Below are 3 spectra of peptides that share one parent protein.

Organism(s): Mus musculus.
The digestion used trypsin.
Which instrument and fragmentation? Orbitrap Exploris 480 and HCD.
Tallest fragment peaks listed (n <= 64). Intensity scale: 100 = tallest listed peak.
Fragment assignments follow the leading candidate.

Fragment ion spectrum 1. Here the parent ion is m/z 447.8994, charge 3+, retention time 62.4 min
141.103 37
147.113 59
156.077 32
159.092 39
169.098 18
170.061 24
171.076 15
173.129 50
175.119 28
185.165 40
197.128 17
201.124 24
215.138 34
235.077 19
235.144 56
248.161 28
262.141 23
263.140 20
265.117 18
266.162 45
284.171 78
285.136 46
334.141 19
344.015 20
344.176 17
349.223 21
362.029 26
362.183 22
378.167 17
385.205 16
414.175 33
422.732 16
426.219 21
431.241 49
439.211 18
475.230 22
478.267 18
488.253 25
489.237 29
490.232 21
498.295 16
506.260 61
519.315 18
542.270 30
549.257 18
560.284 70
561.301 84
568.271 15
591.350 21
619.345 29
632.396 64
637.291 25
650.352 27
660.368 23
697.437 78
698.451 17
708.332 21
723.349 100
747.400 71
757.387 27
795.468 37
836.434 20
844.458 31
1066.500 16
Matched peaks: y1 (147.113), y2-H2O (266.162), y2 (284.171), a3 (349.223), y5^2 (362.183), internal FTE (378.167), internal EFH (414.175), y3 (431.241), a4 (478.267), b4-H2O (488.253), b4-NH3 (489.237), b4 (506.260), y4-H2O (542.270), y4 (560.284), a5 (591.350), b5 (619.345), y5 (723.349), y6 (836.434)
Matches:
* KFTEIYEFHK 0.99

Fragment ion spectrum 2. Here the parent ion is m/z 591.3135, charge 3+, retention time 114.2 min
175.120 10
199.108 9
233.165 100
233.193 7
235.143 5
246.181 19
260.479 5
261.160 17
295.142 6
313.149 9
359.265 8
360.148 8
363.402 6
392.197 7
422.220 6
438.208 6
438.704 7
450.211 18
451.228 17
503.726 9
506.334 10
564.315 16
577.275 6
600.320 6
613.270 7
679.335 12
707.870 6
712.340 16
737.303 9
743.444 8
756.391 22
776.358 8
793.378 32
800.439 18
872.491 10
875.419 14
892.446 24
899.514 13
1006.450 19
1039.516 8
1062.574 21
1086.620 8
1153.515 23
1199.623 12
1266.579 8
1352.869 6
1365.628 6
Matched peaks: a2 (233.165), y2 (246.181), b2 (261.160), internal PSQ-H2O (295.142), internal PSQ (313.149), y3 (359.265), internal PSQH (450.211), y4 (506.334), y9^2 (600.320), internal PSQHY (613.270), y11^2 (707.870), internal PSQHYV (712.340), y12^2 (756.391), y6 (800.439), y7 (899.514), y8 (1062.574), y9 (1199.623)
Matches:
* FIPSQHYVYMFLVK 0.99

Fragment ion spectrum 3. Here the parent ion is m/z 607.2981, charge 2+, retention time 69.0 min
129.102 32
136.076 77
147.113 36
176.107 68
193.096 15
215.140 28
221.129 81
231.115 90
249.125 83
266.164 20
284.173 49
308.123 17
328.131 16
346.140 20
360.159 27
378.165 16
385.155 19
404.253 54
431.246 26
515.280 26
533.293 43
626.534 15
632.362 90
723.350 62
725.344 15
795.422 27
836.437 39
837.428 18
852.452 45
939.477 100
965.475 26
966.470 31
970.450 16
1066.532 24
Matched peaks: y1-H2O (129.102), imm(Y) (136.076), y1 (147.113), a2 (221.129), b2-H2O (231.115), b2 (249.125), y2-H2O (266.164), y2 (284.173), b3-H2O (360.159), b3 (378.165), y3 (431.246), y5 (723.350), y6 (836.437), y7 (965.475), y7 isotope (966.470), y8 (1066.532)
Matches:
* FTEIYEFHK 0.99
Likely interfering peptide: EFSGYVESGLK, charge 2, m/z 608.30; its peaks: y4 (404.253), y5 (533.293), y6 (632.362), y8 (852.452), y9 (939.477)

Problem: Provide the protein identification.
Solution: Neutrophil cytosol factor 1 (Ncf1, Q09014).

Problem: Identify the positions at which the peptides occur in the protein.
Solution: FIPSQHYVYMFLVK (18-31), KFTEIYEFHK (43-52), FTEIYEFHK (44-52).

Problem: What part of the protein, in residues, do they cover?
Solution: 24 of 390 residues; coverage 6%.